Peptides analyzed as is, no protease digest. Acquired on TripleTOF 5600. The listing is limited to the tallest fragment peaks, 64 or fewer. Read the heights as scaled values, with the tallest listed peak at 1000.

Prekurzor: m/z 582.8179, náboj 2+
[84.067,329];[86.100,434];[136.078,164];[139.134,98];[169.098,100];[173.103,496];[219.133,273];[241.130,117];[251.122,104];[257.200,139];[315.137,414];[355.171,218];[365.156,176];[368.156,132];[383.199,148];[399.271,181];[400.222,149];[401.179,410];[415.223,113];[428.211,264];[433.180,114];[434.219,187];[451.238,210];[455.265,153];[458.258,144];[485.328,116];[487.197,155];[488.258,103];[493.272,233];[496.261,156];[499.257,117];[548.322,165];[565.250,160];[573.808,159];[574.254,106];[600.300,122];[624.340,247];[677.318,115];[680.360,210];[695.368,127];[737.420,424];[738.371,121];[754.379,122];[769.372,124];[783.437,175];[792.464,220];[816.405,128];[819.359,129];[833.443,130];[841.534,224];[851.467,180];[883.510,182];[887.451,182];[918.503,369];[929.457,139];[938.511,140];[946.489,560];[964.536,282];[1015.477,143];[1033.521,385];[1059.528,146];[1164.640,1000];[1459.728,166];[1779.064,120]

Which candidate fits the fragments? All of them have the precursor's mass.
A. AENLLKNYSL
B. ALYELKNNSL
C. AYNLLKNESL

Candidate A.

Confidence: 99%
Annotation:
| m/z | ion |
|---|---|
| 219.133 | y_2 |
| 624.340 | y_5 |
| 737.420 | y_6 |
| 964.536 | y_8 |
| 428.211 | b_4 |
| 783.437 | b_7 |
| 946.489 | b_8 |
| 1033.521 | b_9 |
| 929.457 | b_8-NH3 |
| 918.503 | a_8 |
| 573.808 | precursor-H2O²⁺ |
| 136.078 | imm. Y |